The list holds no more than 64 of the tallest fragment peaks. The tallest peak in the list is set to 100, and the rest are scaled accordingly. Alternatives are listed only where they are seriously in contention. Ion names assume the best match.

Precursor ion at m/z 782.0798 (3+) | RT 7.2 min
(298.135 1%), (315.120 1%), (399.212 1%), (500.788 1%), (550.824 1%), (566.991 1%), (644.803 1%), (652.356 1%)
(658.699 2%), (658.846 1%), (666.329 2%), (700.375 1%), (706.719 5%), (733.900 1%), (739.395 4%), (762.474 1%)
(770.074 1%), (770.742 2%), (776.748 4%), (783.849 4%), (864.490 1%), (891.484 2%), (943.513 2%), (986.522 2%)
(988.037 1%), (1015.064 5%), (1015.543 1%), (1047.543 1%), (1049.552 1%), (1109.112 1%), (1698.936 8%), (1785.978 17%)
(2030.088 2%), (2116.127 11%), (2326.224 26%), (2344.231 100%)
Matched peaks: b3-H2O (298.135), y9²⁺ (500.788), y7 (762.474), y19²⁺ (986.522), y20²⁺ (1015.064), b21-NH3²⁺ (1047.543), y21-H2O²⁺ (1049.552), y16 (1698.936), y17 (1785.978), y21 (2116.127), p (2344.231)
Matches: {"EVSGSVSPGTKSEVHTSKLVTSK": "90%"}
Modifications: none
Molecular formula: C99H170N28O37
Precursor mass error: -4.5 ppm
Share of listed intensity explained: 67%
Backbone bonds with an ion: 7 of 22
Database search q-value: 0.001
Order taken from the database: E1-V2, S5-V6, P8-V14, H15-T16, S17-K23

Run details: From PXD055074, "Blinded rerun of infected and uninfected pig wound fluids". The sample comes from Sus scrofa domesticus. Sample conditions: material: wound fluid from dressing; time: 24 hours post infection (day 1); extract: endogenous peptides (30 kDa filtrate). Proteins were cut into peptides with trypsin. Instrument of acquisition: timsTOF HT.